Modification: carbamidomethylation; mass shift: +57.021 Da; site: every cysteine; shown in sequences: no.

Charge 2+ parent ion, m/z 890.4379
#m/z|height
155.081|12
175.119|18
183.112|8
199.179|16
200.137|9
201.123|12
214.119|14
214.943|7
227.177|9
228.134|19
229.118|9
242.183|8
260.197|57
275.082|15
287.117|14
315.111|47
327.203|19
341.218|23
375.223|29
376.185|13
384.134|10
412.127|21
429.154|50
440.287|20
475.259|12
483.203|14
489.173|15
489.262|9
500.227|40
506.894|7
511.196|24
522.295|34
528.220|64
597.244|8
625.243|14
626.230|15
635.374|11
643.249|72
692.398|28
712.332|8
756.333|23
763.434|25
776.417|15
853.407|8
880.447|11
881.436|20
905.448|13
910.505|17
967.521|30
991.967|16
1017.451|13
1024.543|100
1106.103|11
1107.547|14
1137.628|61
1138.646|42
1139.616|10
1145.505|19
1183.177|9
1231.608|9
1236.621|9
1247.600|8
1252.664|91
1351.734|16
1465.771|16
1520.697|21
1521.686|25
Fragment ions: 260.20: y2 | 375.22: y3 | 522.30: y4 | 635.37: y5 | 692.40: y6 | 763.43: y7 | 910.51: y8 | 967.52: y9 | 1024.54: y10 | 1137.63: y11 | 1252.66: y12 | 1351.73: y13 | 1465.77: y14 | 155.08: b2 | 315.11: b3 | 429.15: b4 | 528.22: b5 | 643.25: b6 | 756.33: b7 | 1017.45: b10 | 1145.51: b12 | 1520.70: b15 | 475.26: y9-H2O^2+ | 412.13: b4-NH3 | 511.20: b5-NH3 | 625.24: b6-H2O | 626.23: b6-NH3 | 287.12: a3 | 500.23: a5 | 881.44: parent-H2O^2+ | 201.12: DL-CO internal | 214.12: NV internal | 228.13: LGG internal | 229.12: DL internal | 275.08: CN internal | 376.19: LFD internal | 489.17: CNVD internal
Candidate: PGCNVDLGGFAGLFDLK
Probability: 0.99
Other candidates: none in contention
Modifications: only the fixed ones
Theoretical neutral mass: 1778.8662 Da
Precursor mass error: -2.8 ppm
Explained intensity: 74%
Backbone bonds with an ion: 14 of 16
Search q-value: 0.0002
Observed mass: 1778.861 Da
Residues whose order the peaks leave open: P1-G2, L16-K17

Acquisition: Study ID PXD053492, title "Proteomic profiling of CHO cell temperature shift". The sample analysed here came from Cricetulus griseus. Conditions of this sample: strain: CHO-K1 (monoclonal antibody producing); material: cells; medium: SFM-II; treatment: temperature shift to 31 °C. Protease: trypsin. For these measurements the instrument was Orbitrap Eclipse and fragmentation was done by HCD.